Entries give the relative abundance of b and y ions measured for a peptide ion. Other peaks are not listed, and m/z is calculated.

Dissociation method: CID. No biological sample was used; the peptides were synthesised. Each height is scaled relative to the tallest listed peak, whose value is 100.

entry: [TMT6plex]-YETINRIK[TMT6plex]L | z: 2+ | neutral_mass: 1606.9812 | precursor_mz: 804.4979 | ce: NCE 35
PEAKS
738.9506   100 "b8++"
543.8635   34 "y7++"
1086.7196   31 "y7"
522.2761   29 "b2"
489.3598   21 "y2"
602.4438   20 "y3"
1215.7622   20 "y8"
393.2336   16 "b1"
1006.5519   15 "b6"
623.3238   14 "b3"
872.5879   14 "y5"
1119.6360   12 "b7"
985.6720   11 "y6"
736.4079   10 "b4"
758.5450   9 "y4"
503.7796   8 "b6++"
850.4508   8 "b5"
560.3217   7 "b7++"
608.3848   3 "y8++"
493.3396   1 "y6++"
//

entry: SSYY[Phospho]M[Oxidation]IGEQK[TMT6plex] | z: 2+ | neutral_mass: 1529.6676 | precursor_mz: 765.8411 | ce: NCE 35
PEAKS
690.3984   100 "y4"
376.2757   52 "y1"
504.3343   49 "y2"
803.4824   42 "y5"
678.8090   33 "y8++"
728.1997   29 "b5"
841.2838   28 "b6"
722.3251   24 "y9++"
633.3769   22 "y3"
950.5178   21 "y6"
1027.3479   21 "b8"
581.1643   19 "b4"
1155.4064   19 "b9"
597.2774   12 "y7++"
898.3052   9 "b7"
1193.5475   4 "y7"
402.2448   3 "y5++"
475.7625   3 "y6++"
1356.6108   3 "y8"
338.1347   2 "b3"
//

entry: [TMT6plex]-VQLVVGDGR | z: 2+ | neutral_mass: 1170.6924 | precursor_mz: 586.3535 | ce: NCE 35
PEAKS
940.5665   100 "b7"
232.1404   72 "y2"
669.4497   21 "b4"
768.5181   16 "b5"
843.4683   16 "y8"
329.2386   13 "b1"
570.3813   12 "b3"
457.2972   9 "b2"
825.5396   6 "b6"
301.6665   5 "y6++"
715.4097   5 "y7"
503.2572   4 "y5"
602.3256   4 "y6"
404.1888   3 "y4"
997.5880   3 "b8"
175.1190   1 "y1"
347.1674   1 "y3"
//

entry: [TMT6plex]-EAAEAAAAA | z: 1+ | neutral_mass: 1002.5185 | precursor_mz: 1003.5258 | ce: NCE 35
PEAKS
843.4410   100 "b7"
914.4781   100 "b8"
772.4039   68 "b6"
701.3668   40 "b5"
630.3297   29 "b4"
501.2870   9 "b3"
430.2499   6 "b2"
359.2128   4 "b1"
//

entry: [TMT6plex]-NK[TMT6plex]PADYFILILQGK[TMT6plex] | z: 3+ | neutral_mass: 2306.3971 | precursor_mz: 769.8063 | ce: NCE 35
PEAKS
817.4895   100 "b10++"
938.0609   80 "b12++"
760.9475   73 "b9++"
561.3558   59 "y3"
704.4055   57 "b8++"
433.2972   56 "y2"
674.4398   55 "y4"
874.0316   51 "b11++"
492.7976   41 "b5++"
647.8635   25 "b7++"
787.5239   23 "y5"
900.6080   14 "y6"
966.5716   14 "b13++"
376.2757   10 "y1"
1323.8237   8 "y9"
574.3292   6 "b6++"
803.9739   6 "y12++"
1013.6920   4 "y7"
984.5878   3 "b5"
701.4710   2 "b2"
755.4476   2 "y11++"
1407.8037   2 "b8"
337.7236   1 "y4++"
351.2392   1 "b2++"
1520.8877   1 "b9"
//

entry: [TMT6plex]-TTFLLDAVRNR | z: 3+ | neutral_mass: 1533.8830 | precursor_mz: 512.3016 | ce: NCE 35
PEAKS
308.1879   100 "y5++"
920.5291   34 "b6"
692.4180   28 "b4"
680.8929   25 "b10++"
579.3340   19 "b3"
623.8715   9 "b9++"
175.1190   6 "y1"
602.8435   6 "y10++"
615.3685   5 "y5"
805.5021   5 "b5"
272.6693   4 "y4++"
289.1619   4 "y2"
365.7014   4 "y6++"
422.2434   4 "y7++"
432.2656   4 "b2"
552.3196   3 "y9++"
730.3954   3 "y6"
445.2630   2 "y3"
478.7854   2 "y8++"
991.5662   2 "b7"
331.2179   1 "b1"
//

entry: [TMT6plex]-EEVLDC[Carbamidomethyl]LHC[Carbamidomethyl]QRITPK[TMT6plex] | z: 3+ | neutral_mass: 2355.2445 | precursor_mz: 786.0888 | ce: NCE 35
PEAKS
771.4157   100 "y10++"
815.4348   39 "b5"
473.3285   17 "y2"
999.5267   14 "y14++"
376.2757   11 "y1"
634.8584   11 "y8++"
488.2554   10 "b2"
613.3079   10 "b8++"
835.4030   10 "b11++"
828.9292   9 "y11++"
885.4713   8 "y12++"
566.3289   7 "y7++"
587.3238   7 "b3"
687.4603   7 "y4"
359.2128   6 "b1"
935.0054   6 "y13++"
574.3762   5 "y3"
700.4079   5 "b4"
757.3525   5 "b10++"
942.4689   5 "b13++"
1088.5496   5 "b7"
1131.6506   5 "y7"
1225.6084   5 "b8"
486.3136   4 "y6++"
975.4655   4 "b6"
990.9953   4 "b14++"
691.4004   2 "y9++"
693.3232   2 "b9++"
843.5613   2 "y5"
1385.6390   2 "b9"
971.6199   1 "y6"
//